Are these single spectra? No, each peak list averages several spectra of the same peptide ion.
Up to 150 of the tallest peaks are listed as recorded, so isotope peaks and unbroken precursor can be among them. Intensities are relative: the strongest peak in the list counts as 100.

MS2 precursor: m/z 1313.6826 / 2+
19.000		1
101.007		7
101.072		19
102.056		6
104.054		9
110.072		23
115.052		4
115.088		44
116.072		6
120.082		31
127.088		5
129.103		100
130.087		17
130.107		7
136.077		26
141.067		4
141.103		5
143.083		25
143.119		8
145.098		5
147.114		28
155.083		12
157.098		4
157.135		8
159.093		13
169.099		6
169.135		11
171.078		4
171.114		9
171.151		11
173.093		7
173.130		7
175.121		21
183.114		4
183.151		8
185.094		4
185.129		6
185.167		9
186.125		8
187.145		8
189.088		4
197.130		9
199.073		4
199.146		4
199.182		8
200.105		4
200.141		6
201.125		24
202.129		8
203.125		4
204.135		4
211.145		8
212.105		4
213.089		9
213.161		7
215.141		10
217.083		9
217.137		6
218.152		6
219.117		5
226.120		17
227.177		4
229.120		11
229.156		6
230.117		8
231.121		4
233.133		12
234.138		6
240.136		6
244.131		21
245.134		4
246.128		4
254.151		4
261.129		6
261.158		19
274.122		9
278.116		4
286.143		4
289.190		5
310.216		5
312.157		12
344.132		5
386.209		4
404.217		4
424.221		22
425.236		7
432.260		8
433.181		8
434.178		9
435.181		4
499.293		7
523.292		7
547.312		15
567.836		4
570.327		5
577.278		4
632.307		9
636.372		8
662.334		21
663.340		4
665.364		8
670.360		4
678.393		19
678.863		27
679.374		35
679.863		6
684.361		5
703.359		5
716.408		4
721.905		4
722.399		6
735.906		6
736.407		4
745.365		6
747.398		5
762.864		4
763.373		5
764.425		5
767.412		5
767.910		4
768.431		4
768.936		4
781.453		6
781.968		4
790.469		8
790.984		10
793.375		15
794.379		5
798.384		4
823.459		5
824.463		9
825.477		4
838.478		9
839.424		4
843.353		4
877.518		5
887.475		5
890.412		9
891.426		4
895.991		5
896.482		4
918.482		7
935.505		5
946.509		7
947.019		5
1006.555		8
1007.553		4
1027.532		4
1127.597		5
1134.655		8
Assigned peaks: 101.072: imm. Q | 102.056: imm. E | 104.054: imm. M | 129.103: y1-H2O | 130.087: y1-NH3 | 130.107: y1-H2O iso1 | 136.077: imm. Y | 147.114: y1 | 183.114: b2-CH4SO | 219.117: a2 | 244.131: y2-NH3 | 245.134: y2-NH3 iso1 | 254.151: b3-CH4SO | 261.158: y2 | 424.221: y3 | 523.292: y4 | 636.372: y5 | 747.398: y6-NH3 | 764.425: y6 | 781.453: y14^2+ | 781.968: y14^2+ iso1 | 838.478: y15^2+ | 877.518: y7 | 887.475: y16-NH3^2+ | 895.991: y16^2+ | 896.482: y16^2+ iso1 | 946.509: y17^2+ | 947.019: y17^2+ iso1 | 1006.555: y8 | 1007.553: y8 iso1 | 1134.655: y9
Top hit: M[+15.9949]VAM[+15.9949]KAATDNGGSLIKELQLVYNK [99%]
Mods: oxidation on M1 and oxidation on M4
Chemical formula: C113H192N30O37S2
Calculated monoisotopic mass: 2625.3506 Da
From protein: ATP synthase gamma chain (atpG, P0ABA6)
Protein positions: 244-267
Taxon: Escherichia coli

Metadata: The origin of the sample is Escherichia coli. Method used for fragmentation: HCD.